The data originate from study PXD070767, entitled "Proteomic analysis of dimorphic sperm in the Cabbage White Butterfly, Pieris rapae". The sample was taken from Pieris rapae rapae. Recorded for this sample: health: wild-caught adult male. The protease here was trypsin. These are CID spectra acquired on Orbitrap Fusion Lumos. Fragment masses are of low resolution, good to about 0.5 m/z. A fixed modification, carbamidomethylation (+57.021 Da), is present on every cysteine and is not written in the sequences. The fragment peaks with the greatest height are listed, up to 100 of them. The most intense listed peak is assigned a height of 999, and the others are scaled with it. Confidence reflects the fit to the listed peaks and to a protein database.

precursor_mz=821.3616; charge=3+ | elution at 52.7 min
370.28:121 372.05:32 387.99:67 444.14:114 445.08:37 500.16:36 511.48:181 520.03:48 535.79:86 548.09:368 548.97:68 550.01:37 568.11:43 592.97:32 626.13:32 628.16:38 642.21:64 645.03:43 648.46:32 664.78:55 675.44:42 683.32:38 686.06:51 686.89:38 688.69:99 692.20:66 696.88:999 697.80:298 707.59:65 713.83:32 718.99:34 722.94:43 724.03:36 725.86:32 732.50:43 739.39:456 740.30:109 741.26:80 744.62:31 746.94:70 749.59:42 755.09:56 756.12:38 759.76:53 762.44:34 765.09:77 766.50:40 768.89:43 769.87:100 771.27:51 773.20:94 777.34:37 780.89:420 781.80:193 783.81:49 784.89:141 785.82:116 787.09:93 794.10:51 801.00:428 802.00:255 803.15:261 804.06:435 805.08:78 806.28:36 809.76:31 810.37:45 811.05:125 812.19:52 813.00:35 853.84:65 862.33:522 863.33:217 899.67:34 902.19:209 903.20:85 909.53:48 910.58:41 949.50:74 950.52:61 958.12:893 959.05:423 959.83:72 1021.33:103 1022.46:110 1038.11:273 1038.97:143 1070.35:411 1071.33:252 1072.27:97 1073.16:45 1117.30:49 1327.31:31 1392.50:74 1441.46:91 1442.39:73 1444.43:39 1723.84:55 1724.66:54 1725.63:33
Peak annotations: 370.28 is y7++, 387.99 is b4, 444.14 is y4, 445.08 is y4 isotope, 511.48 is y10++, 535.79 is b10++, 548.09 is b5, 548.97 is b5 isotope, 568.11 is y11++, 642.21 is y6, 648.46 is y12++, 696.88 is y13++, 732.50 is y14++, 739.39 is y7, 740.30 is y7 isotope, 769.87 is b14++, 780.89 is y15++, 810.37 is y8, 862.33 is b16++, 902.19 is b8, 903.20 is b8 isotope, 909.53 is y17++, 958.12 is y18++, 1021.33 is y10, 1038.11 is y19++, 1070.35 is b10, 1071.33 is b10 isotope, 1392.50 is y13, 1441.46 is b13, 1442.39 is b13 isotope
Suggested sequence: ACGVCPPCPAPCNPNAPPTPAEK
Estimated confidence: 99%
Alternatives: nothing close
Modifications: only the fixed ones; Theoretical neutral mass: 2461.0647 Da; Precursor error: -0.7 ppm; Bonds covered: 14 of 22; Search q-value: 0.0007